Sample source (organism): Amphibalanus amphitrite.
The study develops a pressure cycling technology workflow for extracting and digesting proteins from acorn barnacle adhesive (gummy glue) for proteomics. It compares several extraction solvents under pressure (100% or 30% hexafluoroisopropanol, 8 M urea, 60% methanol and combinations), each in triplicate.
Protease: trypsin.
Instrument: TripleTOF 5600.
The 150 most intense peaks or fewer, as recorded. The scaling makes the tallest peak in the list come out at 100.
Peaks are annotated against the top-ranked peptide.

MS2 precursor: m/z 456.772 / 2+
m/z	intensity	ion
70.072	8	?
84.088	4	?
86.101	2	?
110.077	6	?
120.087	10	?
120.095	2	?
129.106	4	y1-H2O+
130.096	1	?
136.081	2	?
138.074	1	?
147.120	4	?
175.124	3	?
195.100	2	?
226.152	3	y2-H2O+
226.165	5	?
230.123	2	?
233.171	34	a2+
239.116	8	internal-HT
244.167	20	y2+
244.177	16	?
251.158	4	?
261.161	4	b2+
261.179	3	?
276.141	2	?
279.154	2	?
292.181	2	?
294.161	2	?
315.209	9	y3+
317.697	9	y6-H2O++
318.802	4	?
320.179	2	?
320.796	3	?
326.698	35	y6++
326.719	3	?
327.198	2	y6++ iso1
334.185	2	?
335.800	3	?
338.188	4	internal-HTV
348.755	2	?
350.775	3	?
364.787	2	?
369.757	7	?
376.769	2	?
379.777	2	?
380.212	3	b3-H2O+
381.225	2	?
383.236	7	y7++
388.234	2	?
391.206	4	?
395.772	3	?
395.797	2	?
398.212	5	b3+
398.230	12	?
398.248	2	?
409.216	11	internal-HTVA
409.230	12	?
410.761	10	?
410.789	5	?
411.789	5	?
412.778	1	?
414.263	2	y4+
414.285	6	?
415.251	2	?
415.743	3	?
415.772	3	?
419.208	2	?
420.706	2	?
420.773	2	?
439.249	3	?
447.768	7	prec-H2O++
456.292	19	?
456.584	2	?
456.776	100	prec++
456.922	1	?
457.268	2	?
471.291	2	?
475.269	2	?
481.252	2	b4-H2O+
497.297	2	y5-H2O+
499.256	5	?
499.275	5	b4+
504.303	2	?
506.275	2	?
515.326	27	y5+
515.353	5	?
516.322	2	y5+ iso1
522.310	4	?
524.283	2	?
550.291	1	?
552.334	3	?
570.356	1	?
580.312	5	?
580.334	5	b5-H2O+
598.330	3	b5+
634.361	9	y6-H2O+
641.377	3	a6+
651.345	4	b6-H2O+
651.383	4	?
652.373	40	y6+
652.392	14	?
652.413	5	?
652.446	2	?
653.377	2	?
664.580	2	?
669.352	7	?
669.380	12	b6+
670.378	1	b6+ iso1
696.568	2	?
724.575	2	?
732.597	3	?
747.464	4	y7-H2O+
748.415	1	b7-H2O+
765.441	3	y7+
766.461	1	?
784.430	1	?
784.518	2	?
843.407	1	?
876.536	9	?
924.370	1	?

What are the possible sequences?
* FLHTVAPK - secure, 99%